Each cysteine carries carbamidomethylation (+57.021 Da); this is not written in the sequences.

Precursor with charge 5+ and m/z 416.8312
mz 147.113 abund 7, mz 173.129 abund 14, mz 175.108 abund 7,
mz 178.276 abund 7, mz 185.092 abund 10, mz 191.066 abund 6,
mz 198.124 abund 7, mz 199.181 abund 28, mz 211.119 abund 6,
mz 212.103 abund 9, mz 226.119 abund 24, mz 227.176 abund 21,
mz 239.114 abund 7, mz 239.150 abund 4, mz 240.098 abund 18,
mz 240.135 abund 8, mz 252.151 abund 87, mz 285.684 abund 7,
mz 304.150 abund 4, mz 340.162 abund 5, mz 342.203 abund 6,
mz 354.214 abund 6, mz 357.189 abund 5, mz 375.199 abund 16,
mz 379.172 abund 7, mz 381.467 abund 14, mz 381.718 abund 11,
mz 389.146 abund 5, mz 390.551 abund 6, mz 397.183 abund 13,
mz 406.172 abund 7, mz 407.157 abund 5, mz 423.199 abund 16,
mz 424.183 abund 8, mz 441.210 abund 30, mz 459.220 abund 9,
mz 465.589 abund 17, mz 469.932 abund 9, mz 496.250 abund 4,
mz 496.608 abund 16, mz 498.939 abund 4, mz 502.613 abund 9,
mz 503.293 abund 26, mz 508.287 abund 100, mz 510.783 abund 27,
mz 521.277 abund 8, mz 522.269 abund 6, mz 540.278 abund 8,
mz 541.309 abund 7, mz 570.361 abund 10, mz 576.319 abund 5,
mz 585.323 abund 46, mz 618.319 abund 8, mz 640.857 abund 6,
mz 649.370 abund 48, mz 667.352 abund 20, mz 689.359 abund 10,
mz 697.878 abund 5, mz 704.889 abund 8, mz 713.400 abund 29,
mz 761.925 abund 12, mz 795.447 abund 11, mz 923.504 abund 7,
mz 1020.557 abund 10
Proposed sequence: QQTTVPQKPRQVADAREK
Est. probability: 99%
Molecular formula: C87H150N30O29
Calculated mass: 2079.1185 Da
Precursor error: +0.5 ppm
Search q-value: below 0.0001
Taxon: Homo sapiens
Precursor neutral mass: 2079.120 Da
Stretches of unproven order: Q1-T4, P9-V12, A15-E17
Assignments:
147.113: y1
198.124: internal PQ-CO
226.119: internal PQ
239.114: b2-H2O
240.098: b2-NH3
252.151: y4 2+
340.162: b3-H2O
354.214: internal PQK
357.189: internal ARE
390.551: y10 3+
441.210: b4-H2O
459.220: b4
503.293: y4
508.287: y13 3+
540.278: b5-H2O
541.309: y14 3+
576.319: y10-H2O 2+
585.323: y10 2+
618.319: y5
640.857: y11-NH3 2+
649.370: y11 2+
667.352: internal PRQVAD
689.359: y6
704.889: y12-NH3 2+
713.400: y12 2+
761.925: y13 2+

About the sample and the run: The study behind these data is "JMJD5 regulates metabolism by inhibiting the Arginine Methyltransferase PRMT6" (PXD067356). Species in the dataset: Homo sapiens and Mus musculus. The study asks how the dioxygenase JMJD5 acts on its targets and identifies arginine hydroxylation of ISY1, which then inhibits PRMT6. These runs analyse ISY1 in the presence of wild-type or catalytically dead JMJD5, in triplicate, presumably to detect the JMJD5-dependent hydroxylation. PAC digest on HILIC beads (KingFisher) with trypsin; nanoLC on 25 cm Aurora C18 column, 70 min gradient; Orbitrap Fusion Lumos, DIA mode (45 windows). Sample conditions: genotype: JMJD5 wild type. The protein sample was treated with trypsin for digestion. The measurements used Orbitrap Fusion Lumos as the mass spectrometer and HCD for fragmentation.